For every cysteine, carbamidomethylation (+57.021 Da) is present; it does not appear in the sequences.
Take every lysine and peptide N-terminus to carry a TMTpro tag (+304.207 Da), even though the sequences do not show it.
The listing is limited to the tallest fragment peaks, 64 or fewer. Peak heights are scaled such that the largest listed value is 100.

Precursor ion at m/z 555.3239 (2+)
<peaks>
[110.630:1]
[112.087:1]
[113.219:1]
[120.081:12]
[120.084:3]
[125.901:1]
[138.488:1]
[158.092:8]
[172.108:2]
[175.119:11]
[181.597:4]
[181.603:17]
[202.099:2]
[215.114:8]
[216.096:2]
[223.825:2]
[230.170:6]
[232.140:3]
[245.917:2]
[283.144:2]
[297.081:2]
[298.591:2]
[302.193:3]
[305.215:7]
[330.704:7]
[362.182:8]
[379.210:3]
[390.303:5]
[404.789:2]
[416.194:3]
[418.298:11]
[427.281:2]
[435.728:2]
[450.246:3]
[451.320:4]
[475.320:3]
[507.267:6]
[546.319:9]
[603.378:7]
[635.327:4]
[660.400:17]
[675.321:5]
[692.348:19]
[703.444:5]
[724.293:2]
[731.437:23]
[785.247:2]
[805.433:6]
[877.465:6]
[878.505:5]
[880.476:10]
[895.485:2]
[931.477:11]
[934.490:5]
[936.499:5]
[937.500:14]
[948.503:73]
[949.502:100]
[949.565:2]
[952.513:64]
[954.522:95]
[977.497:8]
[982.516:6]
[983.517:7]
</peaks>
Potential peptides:
- LGQGAFGR	0.99
Mods: only the fixed ones
Molecular formula: C43[13C]7H81N13[15N]2O13
Calculated monoisotopic mass: 1108.6314 Da
Intensity explained: 27%
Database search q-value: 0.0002
Observed mass: 1108.633 Da
Assigned peaks:
m/z 731.437: b5+
m/z 692.348: y7+
m/z 660.400: b4+
m/z 120.081: immonium F
m/z 175.119: y1+
m/z 418.298: b1+
m/z 546.319: prec-H2O++
m/z 362.182: y3-NH3+
m/z 215.114: y2-NH3+
m/z 158.092: y1-NH3+
m/z 305.215: whole tag
m/z 603.378: b3+
m/z 507.267: y5+
m/z 703.444: a5+
m/z 390.303: a1+
m/z 675.321: y7-NH3+
m/z 878.505: b6+
m/z 635.327: y6+
m/z 475.320: b2+
m/z 232.140: y2+
m/z 450.246: y4+
m/z 379.210: y3+
m/z 112.087: immonium R-NH3

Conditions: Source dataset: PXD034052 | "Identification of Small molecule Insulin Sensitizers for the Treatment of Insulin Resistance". Biological source: Mus musculus. Sample conditions: multiplex: pooled TMTpro-16plex channels of mixed experimental conditions. Peptides were produced with trypsin as the protease. The peptide ions were fragmented by HCD; the mass spectrometer was Orbitrap Eclipse.